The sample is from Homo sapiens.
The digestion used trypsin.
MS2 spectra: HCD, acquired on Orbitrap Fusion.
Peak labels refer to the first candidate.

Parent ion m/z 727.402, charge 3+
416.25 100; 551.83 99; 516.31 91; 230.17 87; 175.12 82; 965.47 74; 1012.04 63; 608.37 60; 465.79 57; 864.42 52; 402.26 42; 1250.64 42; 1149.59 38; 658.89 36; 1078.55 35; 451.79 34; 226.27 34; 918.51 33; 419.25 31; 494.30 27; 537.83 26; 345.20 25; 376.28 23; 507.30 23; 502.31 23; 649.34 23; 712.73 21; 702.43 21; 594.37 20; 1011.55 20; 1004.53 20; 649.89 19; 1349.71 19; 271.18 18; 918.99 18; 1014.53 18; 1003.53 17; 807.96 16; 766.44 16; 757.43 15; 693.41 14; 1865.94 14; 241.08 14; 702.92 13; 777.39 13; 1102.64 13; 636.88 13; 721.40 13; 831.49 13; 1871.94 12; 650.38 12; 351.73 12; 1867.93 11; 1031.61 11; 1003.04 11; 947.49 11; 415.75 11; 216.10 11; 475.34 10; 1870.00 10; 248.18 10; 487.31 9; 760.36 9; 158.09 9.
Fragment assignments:
175.12  y1
419.25  y3
649.34  y5
777.39  y6
864.42  y7
965.47  y8
1078.55  y9
1149.59  y10
1250.64  y11
1349.71  y12
918.51  y14^2
345.20  b1
351.73  b2^2
831.49  b3
416.25  b3^2
465.79  b4^2
1031.61  b5
516.31  b5^2
1102.64  b6
551.83  b6^2
608.37  b7^2
658.89  b8^2
766.44  b10^2
1003.53  b14^2
158.09  y1-NH3
271.18  y2-NH3
760.36  y6-NH3
507.30  b5-H2O^2
649.89  b8-H2O^2
650.38  b8-NH3^2
693.41  b9-H2O^2
757.43  b10-H2O^2
807.96  b11-H2O^2
721.40  p-H2O^3
216.10  int(SQ)
487.31  int(K(+229.16)E)
230.17  whole tag
Shortlist:
1. (+229.16)-DK(+229.16)EVTALTSQTEMLR [0.99]
Mods: a TMT 6/10/11-plex tag on the N-terminus and a TMT 6/10/11-plex tag on K2; Monoisotopic mass: 2179.1924 Da; Species: Homo sapiens; Neutral mass: 2179.184 Da; Residues the ladder does not order: T11-E12, M13-L14